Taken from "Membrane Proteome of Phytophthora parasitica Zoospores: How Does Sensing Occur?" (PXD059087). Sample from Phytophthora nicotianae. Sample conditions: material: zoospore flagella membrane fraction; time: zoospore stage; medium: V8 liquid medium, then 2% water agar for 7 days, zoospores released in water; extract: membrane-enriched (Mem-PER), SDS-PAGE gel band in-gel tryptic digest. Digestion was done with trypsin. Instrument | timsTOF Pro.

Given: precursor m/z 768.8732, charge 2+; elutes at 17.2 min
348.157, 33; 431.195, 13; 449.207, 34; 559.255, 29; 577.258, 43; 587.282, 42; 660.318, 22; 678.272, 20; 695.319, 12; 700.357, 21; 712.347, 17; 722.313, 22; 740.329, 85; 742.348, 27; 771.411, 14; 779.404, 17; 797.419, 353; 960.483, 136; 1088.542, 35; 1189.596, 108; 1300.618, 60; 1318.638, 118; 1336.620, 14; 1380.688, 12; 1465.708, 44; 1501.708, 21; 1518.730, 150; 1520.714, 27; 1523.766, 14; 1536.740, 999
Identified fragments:
587.282,y5
700.357,y6
797.419,y7
960.483,y8
1088.542,y9
1189.596,y10
1318.638,y11
1465.708,y12
348.157,b3
449.207,b4
577.258,b5
740.329,b6
779.404,y7-H2O
1300.618,y11-H2O
431.195,b4-H2O
559.255,b5-H2O
722.313,b6-H2O
1536.740,parent
Interpretation: AFETQYPLSTDHK, firm, 99%
Modified residues: none
Share of listed intensity explained: 86%
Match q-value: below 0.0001
Observed mass: 1535.732 Da
Order not fixed by the main ion series: S9-K13